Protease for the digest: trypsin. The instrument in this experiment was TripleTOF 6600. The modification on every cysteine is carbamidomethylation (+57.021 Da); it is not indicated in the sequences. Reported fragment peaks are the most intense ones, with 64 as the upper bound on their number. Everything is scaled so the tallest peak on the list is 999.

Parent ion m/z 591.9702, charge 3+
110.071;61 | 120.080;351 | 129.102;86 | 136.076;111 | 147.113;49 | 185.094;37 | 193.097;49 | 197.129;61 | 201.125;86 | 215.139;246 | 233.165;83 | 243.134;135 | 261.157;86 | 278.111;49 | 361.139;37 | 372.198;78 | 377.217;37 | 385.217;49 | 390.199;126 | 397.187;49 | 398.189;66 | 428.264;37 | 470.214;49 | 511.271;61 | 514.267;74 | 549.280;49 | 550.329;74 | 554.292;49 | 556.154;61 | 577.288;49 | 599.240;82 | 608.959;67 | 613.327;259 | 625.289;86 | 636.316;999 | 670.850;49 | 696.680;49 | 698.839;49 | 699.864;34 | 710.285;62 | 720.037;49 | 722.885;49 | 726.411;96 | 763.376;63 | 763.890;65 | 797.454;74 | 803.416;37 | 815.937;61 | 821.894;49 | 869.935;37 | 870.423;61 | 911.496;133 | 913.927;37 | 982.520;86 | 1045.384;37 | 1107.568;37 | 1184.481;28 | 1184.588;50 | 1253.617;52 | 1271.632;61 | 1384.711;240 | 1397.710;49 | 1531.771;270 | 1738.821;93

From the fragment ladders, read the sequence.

A precursor at m/z 591.9702 with charge 3+ means a neutral mass of 1772.889 Da.

Take water plus a proton (19.018) as the start and read the y series from the C-terminus:
y1 147.113: +128.095 = K
y3 385.217: +238.104 = tentatively H + T, order unknown
y4 514.267: +129.050 = E
y5 613.327: +99.060 = V
y6 726.411: +113.084 = L/I
y7 797.454: +71.043 = A
y8 911.496: +114.042 = N
y9 982.520: +71.024 = A
y11 1184.588: +202.068 = tentatively A + M, or D + S, order unknown
y12 1271.632: +87.044 = S
y13 1384.711: +113.079 = L/I
y14 1531.771: +147.060 = F
Delta mass, final y ion to intact peptide (MH+): 242.13 = tentatively E + L/I, or K + N, order unknown

Reading the b ions from the N-terminus, with a proton (1.007) as the start:
b2 243.134: +242.127 = tentatively E + L/I, or K + N, order unknown
b3 390.199: +147.065 = F

The steps fix (242.127 Da)FLS(202.068 Da)ANALVE(238.104 Da)K, where a mass stands for residues that they leave open. Leu and Ile weigh the same, so both are written L.

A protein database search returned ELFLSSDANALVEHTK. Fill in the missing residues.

Gap 242.127 -> EL (242.127)
Gap 202.068 -> SD (202.059)
Gap 238.104 -> HT (238.107)
Whole peptide: calculated 1772.894 Da, measured 1772.889.

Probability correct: 99%
Ions assigned:
ion	m/z
y12^2	636.316
imm(F)	120.080
y14	1531.771
y5	613.327
a2	215.139
y13	1384.711
b2	243.134
y8	911.496
b3	390.199
y6	726.411
y9	982.520
y1-H2O	129.102
int. LS	201.125
b3-H2O	372.198
y7	797.454
y4	514.267
b14^2	763.890
imm(H)	110.071
y12	1271.632
y12-H2O	1253.617
y11	1184.588
y1	147.113
y3	385.217
y10^2	549.280